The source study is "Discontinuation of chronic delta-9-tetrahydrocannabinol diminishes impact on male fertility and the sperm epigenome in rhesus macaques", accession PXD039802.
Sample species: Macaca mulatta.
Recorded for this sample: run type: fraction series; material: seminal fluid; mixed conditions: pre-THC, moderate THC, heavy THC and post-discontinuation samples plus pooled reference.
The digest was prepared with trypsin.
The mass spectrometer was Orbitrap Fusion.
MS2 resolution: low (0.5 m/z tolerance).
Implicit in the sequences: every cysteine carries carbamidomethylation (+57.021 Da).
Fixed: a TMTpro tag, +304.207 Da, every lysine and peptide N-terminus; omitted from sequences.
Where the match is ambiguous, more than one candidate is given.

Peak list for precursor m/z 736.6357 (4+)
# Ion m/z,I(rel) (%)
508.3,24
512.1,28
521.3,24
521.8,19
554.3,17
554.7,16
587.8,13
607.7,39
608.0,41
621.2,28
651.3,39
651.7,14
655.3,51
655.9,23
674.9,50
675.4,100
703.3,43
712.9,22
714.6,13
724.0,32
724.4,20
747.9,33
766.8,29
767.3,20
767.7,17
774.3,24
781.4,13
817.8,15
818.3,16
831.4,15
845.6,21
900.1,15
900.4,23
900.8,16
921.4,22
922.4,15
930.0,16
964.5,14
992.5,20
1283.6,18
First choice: KICALDDHVCMAFAGLTADAR
Certainty: 99%
Modified residues: only the fixed ones | Molecular formula: C114[13C]14H209N31[15N]4O37S3 | Calculated mass: 2942.5062 Da | Error: +2.5 ppm | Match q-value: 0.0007 | Protein match: Proteasome subunit alpha type (PSMA8, A0A1D5Q503) | Location: 63-83 | Organism: Macaca mulatta | Order not fixed by the main ion series: K1-D6, V9-C10, L16-D19, A20-R21
Annotation: [(703.3, "y7"), (774.3, "y8"), (921.4, "y9"), (992.5, "y10"), (818.3, "y15 2+"), (655.3, "b6 2+"), (712.9, "b7 2+"), (781.4, "b8 2+"), (608.0, "b10 3+"), (651.3, "b11 3+"), (675.4, "b12 3+"), (724.0, "b13 3+"), (747.9, "b14 3+"), (766.8, "b15 3+"), (900.4, "b19 3+"), (922.4, "y9 isotope")]